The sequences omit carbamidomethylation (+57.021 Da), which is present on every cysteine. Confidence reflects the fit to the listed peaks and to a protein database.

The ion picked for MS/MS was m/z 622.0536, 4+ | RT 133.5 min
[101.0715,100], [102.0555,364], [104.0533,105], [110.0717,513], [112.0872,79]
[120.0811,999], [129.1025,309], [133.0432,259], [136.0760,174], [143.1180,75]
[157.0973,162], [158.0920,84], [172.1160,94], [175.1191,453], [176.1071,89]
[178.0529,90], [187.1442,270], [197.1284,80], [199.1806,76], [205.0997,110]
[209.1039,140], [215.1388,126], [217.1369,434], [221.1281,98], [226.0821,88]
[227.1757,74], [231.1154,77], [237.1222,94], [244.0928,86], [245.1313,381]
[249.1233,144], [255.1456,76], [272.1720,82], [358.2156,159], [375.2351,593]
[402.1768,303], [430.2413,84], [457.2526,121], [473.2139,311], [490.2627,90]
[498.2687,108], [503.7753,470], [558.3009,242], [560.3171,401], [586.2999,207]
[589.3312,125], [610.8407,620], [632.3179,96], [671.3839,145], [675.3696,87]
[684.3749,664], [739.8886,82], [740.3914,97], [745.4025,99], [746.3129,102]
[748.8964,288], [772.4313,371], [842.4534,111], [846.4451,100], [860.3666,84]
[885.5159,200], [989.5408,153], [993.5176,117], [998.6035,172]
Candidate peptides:
1. TYHALCNEEFTIFNRVDISR	firm, 99%
PTMs: only the fixed ones | Calculated monoisotopic mass: 2484.1856 Da | Explained intensity: 68% | Bonds covered: 14 of 19 | Protein: Cohesin subunit SA-2 (STAG2, Q8N3U4) | Species: Homo sapiens | Measured neutral mass: 2484.185 Da
Fragment assignments: 175.1191 -> y1, 375.2351 -> y3, 490.2627 -> y4, 589.3312 -> y5, 430.2413 -> y7^2, 503.7753 -> y8^2, 560.3171 -> y9^2, 610.8407 -> y10^2, 684.3749 -> y11^2, 748.8964 -> y12^2, 402.1768 -> b3, 473.2139 -> b4, 586.2999 -> b5, 860.3666 -> b7, 158.0920 -> y1-NH3, 842.4534 -> y7-NH3, 675.3696 -> y11-H2O^2, 739.8886 -> y12-H2O^2, 237.1222 -> a2, 558.3009 -> a5, 187.1442 -> internal TI-CO, 197.1284 -> internal TI-H2O, 209.1039 -> internal HA, 215.1388 -> internal TI, 221.1281 -> internal FT-CO, 226.0821 -> internal NE-H2O, 244.0928 -> internal NE, 249.1233 -> internal FT, 102.0555 -> immonium E, 110.0717 -> immonium H, 112.0872 -> immonium R-NH3, 120.0811 -> immonium F, 133.0432 -> immonium C(cam), 136.0760 -> immonium Y, 740.3914 -> y12-H2O^2 M+1

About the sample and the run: The sample originates from Homo sapiens. The sample: material: peripheral blood mononuclear cells; treatment: inflammatory stimulation; extract: nuclear proteins; method: Q Exactive LC-MS/MS. Proteolytic enzyme: trypsin. The technique used to fragment the peptides was HCD.